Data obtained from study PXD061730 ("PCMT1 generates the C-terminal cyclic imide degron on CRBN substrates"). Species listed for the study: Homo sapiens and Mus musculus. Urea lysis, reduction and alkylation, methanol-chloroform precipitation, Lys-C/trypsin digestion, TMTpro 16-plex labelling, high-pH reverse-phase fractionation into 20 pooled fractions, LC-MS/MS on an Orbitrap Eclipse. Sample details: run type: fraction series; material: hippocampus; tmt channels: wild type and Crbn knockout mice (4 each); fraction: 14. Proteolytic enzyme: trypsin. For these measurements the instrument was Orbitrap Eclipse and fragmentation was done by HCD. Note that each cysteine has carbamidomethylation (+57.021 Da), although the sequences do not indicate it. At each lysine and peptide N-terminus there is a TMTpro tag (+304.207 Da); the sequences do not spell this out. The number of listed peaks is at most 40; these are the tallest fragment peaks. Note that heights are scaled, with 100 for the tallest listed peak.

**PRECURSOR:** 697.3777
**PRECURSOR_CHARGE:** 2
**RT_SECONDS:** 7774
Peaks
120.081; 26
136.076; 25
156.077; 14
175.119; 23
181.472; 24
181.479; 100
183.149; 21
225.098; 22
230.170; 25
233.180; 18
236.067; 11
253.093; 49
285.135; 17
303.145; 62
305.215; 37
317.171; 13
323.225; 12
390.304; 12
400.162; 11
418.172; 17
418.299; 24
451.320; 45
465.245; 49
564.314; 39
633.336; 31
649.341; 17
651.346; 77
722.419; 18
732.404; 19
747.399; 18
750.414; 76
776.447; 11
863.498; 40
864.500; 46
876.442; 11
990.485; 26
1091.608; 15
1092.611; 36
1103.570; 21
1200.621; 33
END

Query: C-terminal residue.
F = phenylalanine.

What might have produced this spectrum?
CVSVLIDHF (confidence 99%)

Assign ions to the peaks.
b3: 651.346
b4: 750.414
y2: 303.145
b1: 465.245
b5: 863.498
b2: 564.314
tag ion: 305.215
b3-H2O: 633.336
immonium F: 120.081
b4-H2O: 732.404
a4: 722.419
y3: 418.172
y2-H2O: 285.135
b7: 1091.608
y3-H2O: 400.162

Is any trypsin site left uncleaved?
The peptide contains none.

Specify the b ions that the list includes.
b1, b2, b3, b4, b5 and b7.